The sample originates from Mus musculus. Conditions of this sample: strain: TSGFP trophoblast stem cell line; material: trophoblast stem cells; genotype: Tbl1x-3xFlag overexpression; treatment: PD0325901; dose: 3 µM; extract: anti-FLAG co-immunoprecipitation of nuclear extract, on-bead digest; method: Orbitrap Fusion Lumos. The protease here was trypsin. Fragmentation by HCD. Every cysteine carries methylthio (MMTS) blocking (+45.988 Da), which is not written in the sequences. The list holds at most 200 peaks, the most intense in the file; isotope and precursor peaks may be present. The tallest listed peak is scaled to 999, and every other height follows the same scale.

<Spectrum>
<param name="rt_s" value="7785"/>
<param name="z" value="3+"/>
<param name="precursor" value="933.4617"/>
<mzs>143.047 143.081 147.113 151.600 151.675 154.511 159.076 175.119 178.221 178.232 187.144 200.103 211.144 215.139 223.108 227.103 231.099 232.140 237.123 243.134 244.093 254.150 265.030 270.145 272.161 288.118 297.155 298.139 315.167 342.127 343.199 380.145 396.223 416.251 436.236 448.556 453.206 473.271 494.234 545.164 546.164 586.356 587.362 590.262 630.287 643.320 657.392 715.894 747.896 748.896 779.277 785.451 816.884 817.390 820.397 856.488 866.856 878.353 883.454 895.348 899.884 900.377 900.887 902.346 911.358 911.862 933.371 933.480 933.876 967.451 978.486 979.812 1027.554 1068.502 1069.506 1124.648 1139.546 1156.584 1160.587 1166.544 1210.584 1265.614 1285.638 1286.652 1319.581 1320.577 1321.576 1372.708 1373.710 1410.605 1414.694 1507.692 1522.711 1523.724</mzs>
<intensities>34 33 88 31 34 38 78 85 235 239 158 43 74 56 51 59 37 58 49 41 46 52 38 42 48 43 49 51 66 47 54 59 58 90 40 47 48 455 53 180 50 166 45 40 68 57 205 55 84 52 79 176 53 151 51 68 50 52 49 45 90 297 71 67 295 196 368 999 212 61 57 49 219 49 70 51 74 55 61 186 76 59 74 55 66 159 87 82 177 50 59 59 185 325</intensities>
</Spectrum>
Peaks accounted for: y1 +K at 147.113, y4 +PTA at 416.251, y5 +G at 473.271, y6 +L at 586.356, y7 +A at 657.392, y8 +Q at 785.451, y9 +A at 856.488, y11 +GN at 1027.554, y12 +E at 1156.584, y13 +E at 1285.638, y13++ at 643.320, b2 +SA at 159.076, b3 +E at 288.118, b9 at 883.454, int(LAS-H2O) at 254.150, int(PTA) at 270.145, int(LAS) at 272.161, int(NTV-H2O) at 297.155, int(AEP) at 298.139, int(NTV) at 315.167, int(PLAN) at 396.223, y6 isotope at 587.362, y13 isotope at 1286.652
Peptide call: SAEPLANTVLASETEEEGNAQALGPTAK, 99%
Modified residues: none; Calculated monoisotopic mass: 2797.3618 Da; Cleavages seen: 13 of 27; Source protein: Treacle protein (Tcof1, O08784); Location: 158-185; Neutral mass: 2797.363 Da; Order not fixed by the main ion series: S1-A2, P4-V9, L10-E15, G18-N19, P25-A27